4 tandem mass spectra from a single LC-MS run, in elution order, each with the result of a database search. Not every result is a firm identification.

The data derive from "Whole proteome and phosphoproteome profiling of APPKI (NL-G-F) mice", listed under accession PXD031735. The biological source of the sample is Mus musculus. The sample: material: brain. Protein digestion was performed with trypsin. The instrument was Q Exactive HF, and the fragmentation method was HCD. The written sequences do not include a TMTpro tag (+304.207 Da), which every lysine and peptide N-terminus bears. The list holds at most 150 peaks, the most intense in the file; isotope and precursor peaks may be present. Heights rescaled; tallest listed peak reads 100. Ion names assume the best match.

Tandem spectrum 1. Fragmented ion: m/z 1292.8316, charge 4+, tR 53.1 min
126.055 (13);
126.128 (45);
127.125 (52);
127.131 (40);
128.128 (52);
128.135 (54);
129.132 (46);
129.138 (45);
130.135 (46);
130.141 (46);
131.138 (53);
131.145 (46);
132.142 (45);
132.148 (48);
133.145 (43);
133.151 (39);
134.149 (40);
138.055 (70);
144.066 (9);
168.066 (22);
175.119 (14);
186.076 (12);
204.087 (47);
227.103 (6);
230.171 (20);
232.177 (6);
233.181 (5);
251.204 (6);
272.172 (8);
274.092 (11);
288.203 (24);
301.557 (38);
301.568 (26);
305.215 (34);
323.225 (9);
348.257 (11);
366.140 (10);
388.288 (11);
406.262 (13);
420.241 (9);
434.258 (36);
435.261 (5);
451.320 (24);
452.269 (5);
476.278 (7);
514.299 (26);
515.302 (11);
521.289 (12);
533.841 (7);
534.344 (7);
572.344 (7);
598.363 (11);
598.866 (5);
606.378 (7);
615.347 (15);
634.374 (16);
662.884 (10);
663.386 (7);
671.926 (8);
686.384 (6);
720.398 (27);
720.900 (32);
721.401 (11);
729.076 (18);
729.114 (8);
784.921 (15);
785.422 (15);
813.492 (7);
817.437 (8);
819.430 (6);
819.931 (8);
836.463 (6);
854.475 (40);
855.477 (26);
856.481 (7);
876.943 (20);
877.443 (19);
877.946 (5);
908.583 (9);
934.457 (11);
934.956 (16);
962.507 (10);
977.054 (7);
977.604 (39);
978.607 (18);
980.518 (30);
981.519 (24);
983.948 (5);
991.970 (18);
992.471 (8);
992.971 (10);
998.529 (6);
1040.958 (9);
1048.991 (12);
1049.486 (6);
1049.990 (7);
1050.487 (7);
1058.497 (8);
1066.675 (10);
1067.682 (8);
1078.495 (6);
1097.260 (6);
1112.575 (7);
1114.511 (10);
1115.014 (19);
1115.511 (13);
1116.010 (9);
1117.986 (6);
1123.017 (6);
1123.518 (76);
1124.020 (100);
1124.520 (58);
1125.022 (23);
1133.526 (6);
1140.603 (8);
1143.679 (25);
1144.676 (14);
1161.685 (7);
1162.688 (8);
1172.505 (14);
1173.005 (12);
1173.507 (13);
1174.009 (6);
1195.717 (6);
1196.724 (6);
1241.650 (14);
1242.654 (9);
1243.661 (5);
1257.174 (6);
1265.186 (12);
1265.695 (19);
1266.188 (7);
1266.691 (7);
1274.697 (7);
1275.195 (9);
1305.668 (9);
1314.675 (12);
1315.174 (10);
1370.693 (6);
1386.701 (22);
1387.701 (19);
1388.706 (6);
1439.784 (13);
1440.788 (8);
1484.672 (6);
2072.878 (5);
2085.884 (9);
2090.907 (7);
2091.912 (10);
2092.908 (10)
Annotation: no assignments
Ranked matches: unknown
Observed mass: 5167.297 Da

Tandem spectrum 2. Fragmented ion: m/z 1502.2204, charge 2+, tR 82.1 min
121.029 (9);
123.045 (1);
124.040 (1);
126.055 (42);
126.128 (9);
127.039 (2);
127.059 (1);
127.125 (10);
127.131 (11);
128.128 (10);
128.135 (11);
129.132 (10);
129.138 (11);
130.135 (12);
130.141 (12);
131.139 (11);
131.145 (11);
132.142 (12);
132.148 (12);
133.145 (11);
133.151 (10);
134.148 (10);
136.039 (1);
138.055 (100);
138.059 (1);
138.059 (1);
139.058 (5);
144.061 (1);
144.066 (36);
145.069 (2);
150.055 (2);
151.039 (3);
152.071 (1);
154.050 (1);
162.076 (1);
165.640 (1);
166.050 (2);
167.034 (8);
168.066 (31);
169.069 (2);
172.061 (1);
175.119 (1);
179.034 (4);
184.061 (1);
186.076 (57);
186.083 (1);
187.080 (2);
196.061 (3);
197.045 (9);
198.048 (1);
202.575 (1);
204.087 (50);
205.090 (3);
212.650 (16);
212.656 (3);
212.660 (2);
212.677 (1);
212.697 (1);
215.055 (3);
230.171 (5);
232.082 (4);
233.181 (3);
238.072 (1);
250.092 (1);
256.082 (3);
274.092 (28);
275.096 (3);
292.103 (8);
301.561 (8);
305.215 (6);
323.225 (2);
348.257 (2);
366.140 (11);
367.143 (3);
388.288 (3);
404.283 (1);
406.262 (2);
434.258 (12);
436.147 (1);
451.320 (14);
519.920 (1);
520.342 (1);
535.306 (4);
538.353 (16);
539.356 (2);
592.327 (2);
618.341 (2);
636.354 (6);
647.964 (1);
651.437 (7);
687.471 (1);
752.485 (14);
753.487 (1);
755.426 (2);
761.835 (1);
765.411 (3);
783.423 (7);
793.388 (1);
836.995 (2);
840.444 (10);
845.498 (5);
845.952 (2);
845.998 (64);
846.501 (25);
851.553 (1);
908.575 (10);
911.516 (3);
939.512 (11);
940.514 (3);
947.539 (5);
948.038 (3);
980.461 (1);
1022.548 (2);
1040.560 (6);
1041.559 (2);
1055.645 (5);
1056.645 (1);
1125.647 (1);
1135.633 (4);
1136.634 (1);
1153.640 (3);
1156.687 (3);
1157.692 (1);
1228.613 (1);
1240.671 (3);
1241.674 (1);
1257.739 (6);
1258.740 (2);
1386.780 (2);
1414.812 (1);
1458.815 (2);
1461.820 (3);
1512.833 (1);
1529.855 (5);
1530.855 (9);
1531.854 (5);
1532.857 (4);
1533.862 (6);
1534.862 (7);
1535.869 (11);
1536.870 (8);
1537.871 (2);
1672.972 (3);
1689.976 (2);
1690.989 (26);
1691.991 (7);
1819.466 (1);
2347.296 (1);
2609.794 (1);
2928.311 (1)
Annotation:
- y1, 451.320
- y2, 538.353
- y3, 651.437
- y4, 752.485
- y5, 851.553
- y6, 908.575
- y7, 1055.645
- y8, 1156.687
- y9, 1257.739
- b1, 434.258
- b2, 535.306
- b3, 636.354
- b4, 783.423
- b5, 840.444
- b6, 939.512
- b7, 1040.560
- b8, 1153.640
- b9, 1240.671
- y2-H2O, 520.342
- b3-H2O, 618.341
- b4-H2O, 765.411
- b7-H2O, 1022.548
- b8-H2O, 1135.633
- a1, 406.262
- a4, 755.426
- a6, 911.516
- a8, 1125.647
- HexNAc fragment, 138.055
- HexNAc fragment, 144.066
- HexNAc-2H2O, 168.066
- HexNAc-H2O, 186.076
- HexNAc, 204.087
- NeuAc-H2O, 274.092
- NeuAc, 292.103
- HexHexNAc, 366.140
- Y0^2, 845.998
- Y1^2, 947.539
- Y0, 1690.989
- whole tag, 305.215
- reporter, 126.128
- reporter, 127.125
- reporter, 127.131
- reporter, 128.128
- reporter, 128.135
- reporter, 129.132
- reporter, 129.138
- reporter, 130.135
- reporter, 130.141
- reporter, 131.139
- reporter, 131.145
- reporter, 132.142
- reporter, 132.148
- reporter, 133.145
- reporter, 133.151
- reporter, 134.148
- HexNAc fragment 13C, 139.058
- HexNAc fragment 13C, 145.069
- HexNAc-2H2O 13C, 169.069
- HexNAc-H2O 13C, 187.080
- HexNAc 13C, 205.090
- NeuAc-H2O 13C, 275.096
- HexHexNAc 13C, 367.143
- y2 13C, 539.356
- y4 13C, 753.487
- Y0^2 13C, 846.501
- b6 13C, 940.514
- Y1^2 13C, 948.038
- b7 13C, 1041.559
- y7 13C, 1056.645
- b8-H2O 13C, 1136.634
- y8 13C, 1157.692
- b9 13C, 1241.674
- y9 13C, 1258.740
- Y0 13C, 1691.991
Ranked matches:
#1 ETTFGVTLSK with O-linked sugar of composition HexNAc2Hex2NeuAc2 (+1312.455 Da) (unlocalised), probability 90%
Observed mass: 3002.426 Da

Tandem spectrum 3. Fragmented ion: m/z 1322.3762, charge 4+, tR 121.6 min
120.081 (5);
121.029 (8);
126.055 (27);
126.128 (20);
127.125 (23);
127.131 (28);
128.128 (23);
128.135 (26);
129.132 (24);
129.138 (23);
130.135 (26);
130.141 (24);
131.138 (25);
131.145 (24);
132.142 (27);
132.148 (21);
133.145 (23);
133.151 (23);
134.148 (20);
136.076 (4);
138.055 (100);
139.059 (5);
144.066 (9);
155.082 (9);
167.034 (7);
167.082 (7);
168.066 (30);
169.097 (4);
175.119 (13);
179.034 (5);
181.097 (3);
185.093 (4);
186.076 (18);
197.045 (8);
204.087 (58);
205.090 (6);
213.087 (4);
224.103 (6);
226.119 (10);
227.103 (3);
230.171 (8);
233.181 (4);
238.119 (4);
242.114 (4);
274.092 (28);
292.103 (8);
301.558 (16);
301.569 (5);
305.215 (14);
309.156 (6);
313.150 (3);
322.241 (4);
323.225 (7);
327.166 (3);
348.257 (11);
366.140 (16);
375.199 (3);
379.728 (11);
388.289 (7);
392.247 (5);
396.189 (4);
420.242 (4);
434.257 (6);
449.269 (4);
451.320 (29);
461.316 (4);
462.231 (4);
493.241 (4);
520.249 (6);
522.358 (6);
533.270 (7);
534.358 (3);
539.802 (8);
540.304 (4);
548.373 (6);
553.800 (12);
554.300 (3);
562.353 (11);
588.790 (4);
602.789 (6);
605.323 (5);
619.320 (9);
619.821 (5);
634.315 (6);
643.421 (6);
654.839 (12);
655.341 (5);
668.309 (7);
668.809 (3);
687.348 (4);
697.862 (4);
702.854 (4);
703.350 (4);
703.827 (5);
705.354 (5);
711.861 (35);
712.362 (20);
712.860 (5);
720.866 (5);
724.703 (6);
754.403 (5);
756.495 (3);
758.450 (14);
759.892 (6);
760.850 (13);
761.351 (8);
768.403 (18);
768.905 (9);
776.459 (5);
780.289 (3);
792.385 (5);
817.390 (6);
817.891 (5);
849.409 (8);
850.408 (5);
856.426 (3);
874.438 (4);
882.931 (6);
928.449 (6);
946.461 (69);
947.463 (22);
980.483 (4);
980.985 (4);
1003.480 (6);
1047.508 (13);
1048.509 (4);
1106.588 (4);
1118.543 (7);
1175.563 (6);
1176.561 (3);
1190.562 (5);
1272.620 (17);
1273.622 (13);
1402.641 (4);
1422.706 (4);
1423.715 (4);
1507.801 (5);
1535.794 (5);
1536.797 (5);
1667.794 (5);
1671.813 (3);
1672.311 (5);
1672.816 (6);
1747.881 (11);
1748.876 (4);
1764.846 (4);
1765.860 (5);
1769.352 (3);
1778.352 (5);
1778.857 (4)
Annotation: no assignments
Ranked matches: no peptide assigned
Observed mass: 5285.476 Da

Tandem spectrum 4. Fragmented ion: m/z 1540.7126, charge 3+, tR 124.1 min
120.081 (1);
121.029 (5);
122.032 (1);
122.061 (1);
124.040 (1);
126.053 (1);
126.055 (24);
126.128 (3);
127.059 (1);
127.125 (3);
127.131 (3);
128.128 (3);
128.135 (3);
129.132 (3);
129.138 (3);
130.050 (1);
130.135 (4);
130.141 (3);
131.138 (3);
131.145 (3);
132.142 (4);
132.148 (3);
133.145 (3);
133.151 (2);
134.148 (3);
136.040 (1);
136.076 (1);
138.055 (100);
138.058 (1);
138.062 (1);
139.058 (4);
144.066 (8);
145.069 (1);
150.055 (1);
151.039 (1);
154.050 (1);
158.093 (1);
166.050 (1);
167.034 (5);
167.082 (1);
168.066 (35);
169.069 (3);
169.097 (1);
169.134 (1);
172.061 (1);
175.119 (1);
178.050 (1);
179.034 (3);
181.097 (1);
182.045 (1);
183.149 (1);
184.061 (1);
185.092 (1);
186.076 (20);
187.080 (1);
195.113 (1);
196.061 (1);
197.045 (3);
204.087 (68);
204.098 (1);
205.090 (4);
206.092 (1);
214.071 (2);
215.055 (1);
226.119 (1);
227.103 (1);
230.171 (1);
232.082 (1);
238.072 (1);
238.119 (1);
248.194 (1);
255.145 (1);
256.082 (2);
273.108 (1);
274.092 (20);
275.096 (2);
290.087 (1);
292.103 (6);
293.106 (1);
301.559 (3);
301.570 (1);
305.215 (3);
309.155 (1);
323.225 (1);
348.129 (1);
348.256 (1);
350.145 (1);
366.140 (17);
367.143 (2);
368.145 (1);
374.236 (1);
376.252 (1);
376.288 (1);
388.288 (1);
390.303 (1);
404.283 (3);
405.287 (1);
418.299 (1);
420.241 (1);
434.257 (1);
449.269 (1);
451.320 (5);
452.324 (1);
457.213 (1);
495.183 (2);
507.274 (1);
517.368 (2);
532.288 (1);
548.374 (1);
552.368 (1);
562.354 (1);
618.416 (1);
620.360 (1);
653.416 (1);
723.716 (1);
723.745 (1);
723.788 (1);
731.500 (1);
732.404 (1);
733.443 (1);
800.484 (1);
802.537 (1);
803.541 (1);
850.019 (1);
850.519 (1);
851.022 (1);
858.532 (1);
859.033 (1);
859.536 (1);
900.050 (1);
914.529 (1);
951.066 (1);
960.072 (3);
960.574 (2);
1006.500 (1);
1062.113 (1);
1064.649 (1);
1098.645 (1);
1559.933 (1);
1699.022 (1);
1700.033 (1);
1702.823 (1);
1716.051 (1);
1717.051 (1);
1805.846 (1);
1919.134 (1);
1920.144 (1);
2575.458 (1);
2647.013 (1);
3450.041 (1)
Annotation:
- y1, 451.320
- y2, 552.368
- y3, 653.416
- b1, 404.283
- b2, 517.368
- b3, 618.416
- a1, 376.288
- HexNAc fragment, 138.055
- HexNAc fragment, 144.066
- HexNAc-2H2O, 168.066
- HexNAc-H2O, 186.076
- HexNAc, 204.087
- NeuAc-H2O, 274.092
- NeuAc, 292.103
- HexHexNAc, 366.140
- Y0^2, 858.532
- Y1^2, 960.072
- whole tag, 305.215
- reporter, 126.128
- reporter, 127.125
- reporter, 127.131
- reporter, 128.128
- reporter, 128.135
- reporter, 129.132
- reporter, 129.138
- reporter, 130.135
- reporter, 130.141
- reporter, 131.138
- reporter, 131.145
- reporter, 132.142
- reporter, 132.148
- reporter, 133.145
- reporter, 133.151
- reporter, 134.148
- HexNAc fragment 13C, 139.058
- HexNAc fragment 13C, 145.069
- HexNAc-2H2O 13C, 169.069
- HexNAc-H2O 13C, 187.080
- HexNAc 13C, 205.090
- HexNAc 13C2, 206.092
- NeuAc-H2O 13C, 275.096
- NeuAc 13C, 293.106
- HexHexNAc 13C, 367.143
- HexHexNAc 13C2, 368.145
- b1 13C, 405.287
- y1 13C, 452.324
- Y0^2 13C, 859.033
- Y0^2 13C2, 859.536
- Y1^2 13C, 960.574
Ranked matches:
#1 VLTLANFTTK, glycosylated (about 2903 Da of glycan, composition uncertain), taking the precursor as the M+1 isotope peak, probability 90%
Observed mass: 4619.116 Da